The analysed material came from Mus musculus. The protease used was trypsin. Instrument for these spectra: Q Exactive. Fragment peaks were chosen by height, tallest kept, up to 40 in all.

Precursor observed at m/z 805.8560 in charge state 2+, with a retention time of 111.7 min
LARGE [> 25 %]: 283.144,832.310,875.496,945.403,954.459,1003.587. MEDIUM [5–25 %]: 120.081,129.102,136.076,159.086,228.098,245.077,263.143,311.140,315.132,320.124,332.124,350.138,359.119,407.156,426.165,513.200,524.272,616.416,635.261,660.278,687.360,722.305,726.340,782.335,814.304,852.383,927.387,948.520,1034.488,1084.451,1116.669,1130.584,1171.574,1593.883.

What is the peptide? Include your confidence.
YFDSFGDLSSASAIM, probability 0.99

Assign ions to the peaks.
b7	832.310
b8	945.403
a2	283.144
Y immonium	136.076
b3	426.165
b2	311.140
F immonium	120.081
b7-18	814.304
b8-18	927.387
int(FGD)	320.124
int(DSFG)	407.156
y2	263.143
int(FDS-18)	332.124
b4	513.200
int(FDS)	350.138
b5	660.278

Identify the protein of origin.
Hemoglobin subunit beta-2 (Hbb-b2, P02089), residues 42 to 56; it is shared, with other genes numbering 5.

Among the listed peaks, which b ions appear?
b2, b3, b4, b5, b7 and b8.

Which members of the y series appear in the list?
y2.

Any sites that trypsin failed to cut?
Zero.